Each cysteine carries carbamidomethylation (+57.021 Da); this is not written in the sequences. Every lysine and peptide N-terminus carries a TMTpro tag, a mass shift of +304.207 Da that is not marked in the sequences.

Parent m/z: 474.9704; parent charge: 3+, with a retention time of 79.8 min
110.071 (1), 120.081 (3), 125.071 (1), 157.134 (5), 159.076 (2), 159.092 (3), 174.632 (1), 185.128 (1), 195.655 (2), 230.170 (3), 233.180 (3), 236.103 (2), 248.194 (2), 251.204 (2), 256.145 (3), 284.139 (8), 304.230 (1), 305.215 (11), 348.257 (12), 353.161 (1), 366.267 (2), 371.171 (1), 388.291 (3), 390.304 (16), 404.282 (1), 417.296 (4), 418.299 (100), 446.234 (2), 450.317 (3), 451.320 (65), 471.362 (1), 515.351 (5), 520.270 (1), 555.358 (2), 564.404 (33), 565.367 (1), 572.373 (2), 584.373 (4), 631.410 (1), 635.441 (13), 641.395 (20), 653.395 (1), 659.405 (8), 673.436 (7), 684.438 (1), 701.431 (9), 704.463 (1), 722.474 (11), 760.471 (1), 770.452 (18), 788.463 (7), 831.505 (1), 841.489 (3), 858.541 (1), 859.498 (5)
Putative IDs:
  IPWSALK [99%]
PTMs: only the fixed ones; Chemical formula: C56[13C]14H113N11[15N]4O15; Calculated monoisotopic mass: 1421.8892 Da; Matched intensity: 79%; Bond coverage: 6 of 6; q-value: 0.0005; Source protein: Cytoplasmic dynein 1 heavy chain 1 (Dync1h1, P38650); Protein positions: 4236-4242; Precursor neutral mass: 1421.889 Da
Labelled peaks: 418.30 -> b1 | 451.32 -> y1 | 564.40 -> y2 | 770.45 -> b4-H2O | 390.30 -> a1 | 635.44 -> y3 | 722.47 -> y4 | 305.22 -> tag ion | 701.43 -> b3 | 284.14 -> int PW | 673.44 -> a3 | 788.46 -> b4 | 515.35 -> b2 | 157.13 -> int AL-CO | 859.50 -> b5 | 159.09 -> immonium W | 256.15 -> int PW-CO | 841.49 -> b5-H2O | 159.08 -> int SA | 704.46 -> y4-H2O | 371.17 -> int PWS | 353.16 -> int PWS-H2O | 831.51 -> a5 | 760.47 -> a4 | 185.13 -> int AL

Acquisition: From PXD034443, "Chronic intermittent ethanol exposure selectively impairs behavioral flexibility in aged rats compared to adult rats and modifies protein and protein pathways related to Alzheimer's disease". The sample is from Rattus norvegicus. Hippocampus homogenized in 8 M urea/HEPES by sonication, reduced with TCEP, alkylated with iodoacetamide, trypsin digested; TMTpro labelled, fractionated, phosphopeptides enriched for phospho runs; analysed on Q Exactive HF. The sample: material: hippocampus; time: aged (70 weeks old at start); tmt mix: ethanol gavage and water gavage rats; fraction: 1. Protein digestion was performed with trypsin. MS instrument: Q Exactive HF.